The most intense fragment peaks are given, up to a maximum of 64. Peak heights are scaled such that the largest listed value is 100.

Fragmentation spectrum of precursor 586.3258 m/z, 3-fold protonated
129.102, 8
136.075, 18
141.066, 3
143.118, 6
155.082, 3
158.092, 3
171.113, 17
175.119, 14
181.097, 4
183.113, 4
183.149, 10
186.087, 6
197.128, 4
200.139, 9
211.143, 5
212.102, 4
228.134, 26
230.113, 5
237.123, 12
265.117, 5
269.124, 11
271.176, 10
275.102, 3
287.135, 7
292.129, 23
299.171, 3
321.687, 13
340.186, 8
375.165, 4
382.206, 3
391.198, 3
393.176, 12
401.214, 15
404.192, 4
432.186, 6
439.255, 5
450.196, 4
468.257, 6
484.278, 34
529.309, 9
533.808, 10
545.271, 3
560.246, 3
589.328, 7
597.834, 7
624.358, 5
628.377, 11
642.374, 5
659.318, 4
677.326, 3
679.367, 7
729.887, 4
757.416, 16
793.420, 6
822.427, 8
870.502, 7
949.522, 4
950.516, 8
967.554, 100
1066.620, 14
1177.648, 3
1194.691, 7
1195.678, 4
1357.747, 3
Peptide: IGGATYQVPIEVKPER, probability 0.99
Modifications: none
Molecular formula: C79H129N21O24
Matched intensity: 83%
Cleavages seen: 14 of 15
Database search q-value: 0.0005
Observed mass: 1755.956 Da
Stretches of unproven order: P14-E15
Peak annotations: immonium Y (136.075) | a2 (143.118) | y1-NH3 (158.092) | b2 (171.113) | y1 (175.119) | int. PI-CO (183.149) | int. GGA (186.087) | int. VP (197.128) | a3 (200.139) | int. PI (211.143) | int. GAT-H2O (212.102) | b3 (228.134) | int. GAT (230.113) | int. TY-CO (237.123) | int. TY (265.117) | a4 (271.176) | y2-NH3 (287.135) | int. YQ (292.129) | b4 (299.171) | int. PIE (340.186) | int. TYQ-H2O (375.165) | b5-H2O (382.206) | int. YQV (391.198) | int. TYQ (393.176) | y3 (401.214) | int. VPIE (439.255) | y8 2+ (484.278) | y4 (529.309) | y9 2+ (533.808) | b6-H2O (545.271) | y10-NH3 2+ (589.328) | y10 2+ (597.834) | y5 (628.377) | y11 2+ (679.367) | y12 2+ (729.887) | y6 (757.416) | y15 2+ (822.427) | y7 (870.502) | y8-NH3 (950.516) | y8 (967.554) | y9 (1066.620) | y10-NH3 (1177.648) | y10 (1194.691) | y11 (1357.747)

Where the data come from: Sample conditions: organism: human gut metagenome; material: feces; clinical group: idiopathic REM sleep behaviour disorder. enzyme=trypsin. Spectra were acquired on Q Exactive HF.